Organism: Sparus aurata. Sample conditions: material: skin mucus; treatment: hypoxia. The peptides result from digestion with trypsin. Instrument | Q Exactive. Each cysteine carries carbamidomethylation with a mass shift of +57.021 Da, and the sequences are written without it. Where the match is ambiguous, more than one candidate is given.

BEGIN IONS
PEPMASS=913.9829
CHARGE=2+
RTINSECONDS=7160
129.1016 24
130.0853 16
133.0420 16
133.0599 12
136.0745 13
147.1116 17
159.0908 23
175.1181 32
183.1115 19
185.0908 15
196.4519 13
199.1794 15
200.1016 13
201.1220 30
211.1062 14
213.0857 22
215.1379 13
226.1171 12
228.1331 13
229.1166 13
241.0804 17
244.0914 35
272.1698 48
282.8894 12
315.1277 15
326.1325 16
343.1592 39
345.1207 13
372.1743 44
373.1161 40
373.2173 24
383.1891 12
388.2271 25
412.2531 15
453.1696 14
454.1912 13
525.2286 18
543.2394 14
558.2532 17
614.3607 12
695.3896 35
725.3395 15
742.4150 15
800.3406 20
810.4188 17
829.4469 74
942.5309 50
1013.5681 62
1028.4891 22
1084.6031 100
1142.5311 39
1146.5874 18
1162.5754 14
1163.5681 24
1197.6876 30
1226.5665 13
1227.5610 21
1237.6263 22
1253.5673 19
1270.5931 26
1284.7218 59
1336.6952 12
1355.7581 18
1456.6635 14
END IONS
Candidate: EVDQASLAAISQQLTPR
Match probability: 99%
Molecular formula: C77H131N23O28; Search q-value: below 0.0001; Measured neutral mass: 1825.951 Da
Annotation: y10+ 1084.6031, y7+ 829.4469, y9+ 1013.5681, y12+ 1284.7218, y8+ 942.5309, y2+ 272.1698, int. VDQ 343.1592, int. DQ 244.0914, y1+ 175.1181, a2+ 201.1220, y11+ 1197.6876, y3+ 373.2173, y13+ 1355.7581, b5-H2O+ 525.2286, b3-H2O+ 326.1325, y6+ 742.4150, int. DQA 315.1277, b7-H2O+ 725.3395, b5+ 543.2394, b2-H2O+ 211.1062, int. QA 200.1016, b2+ 229.1166, b4-H2O+ 454.1912, int. LT 215.1379, y5+ 614.3607